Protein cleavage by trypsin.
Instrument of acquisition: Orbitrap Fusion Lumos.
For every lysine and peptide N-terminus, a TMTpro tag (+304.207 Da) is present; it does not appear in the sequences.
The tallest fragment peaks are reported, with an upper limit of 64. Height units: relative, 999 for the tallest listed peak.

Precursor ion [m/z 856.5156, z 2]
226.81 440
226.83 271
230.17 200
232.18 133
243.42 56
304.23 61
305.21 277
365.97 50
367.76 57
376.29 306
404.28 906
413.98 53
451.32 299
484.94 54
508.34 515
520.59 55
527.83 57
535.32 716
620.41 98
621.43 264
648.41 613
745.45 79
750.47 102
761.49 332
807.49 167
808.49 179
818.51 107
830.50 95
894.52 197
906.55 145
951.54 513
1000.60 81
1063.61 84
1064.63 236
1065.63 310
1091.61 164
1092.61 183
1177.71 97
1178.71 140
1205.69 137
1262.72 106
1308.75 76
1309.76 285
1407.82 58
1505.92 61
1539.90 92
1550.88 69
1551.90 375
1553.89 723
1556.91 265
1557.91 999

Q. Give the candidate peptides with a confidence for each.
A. VMLLGSGELGK
How sure: 0.99

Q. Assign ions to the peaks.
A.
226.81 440 ?
226.83 271 ?
230.17 200 ?
232.18 133 ?
243.42 56 ?
304.23 61 ?
305.21 277 cleaved tag
365.97 50 ?
367.76 57 ?
376.29 306 a(1)
404.28 906 b(1)
413.98 53 ?
451.32 299 y(1)
484.94 54 ?
508.34 515 y(2)
520.59 55 ?
527.83 57 ?
535.32 716 b(2)
620.41 98 a(3)
621.43 264 y(3)
648.41 613 b(3)
745.45 79 ?
750.47 102 y(4)
761.49 332 b(4)
807.49 167 y(5)
808.49 179 ?
818.51 107 b(5)
830.50 95 ?
894.52 197 y(6)
906.55 145 ?
951.54 513 y(7)
1000.60 81 ?
1063.61 84 a(8)
1064.63 236 y(8)
1065.63 310 y(8) M+1
1091.61 164 b(8)
1092.61 183 b(8) M+1
1177.71 97 y(9)
1178.71 140 y(9) M+1
1205.69 137 ?
1262.72 106 ?
1308.75 76 y(10)
1309.76 285 ?
1407.82 58 ?
1505.92 61 ?
1539.90 92 ?
1550.88 69 ?
1551.90 375 ?
1553.89 723 ?
1556.91 265 ?
1557.91 999 ?

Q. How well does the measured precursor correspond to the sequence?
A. The m/z calculates to 856.5172, so the error is -1.9 ppm.

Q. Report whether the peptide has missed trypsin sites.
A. Zero missed sites.

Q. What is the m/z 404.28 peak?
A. Peak m/z 404.28 -> b(1): the first residue (V), charge 1+.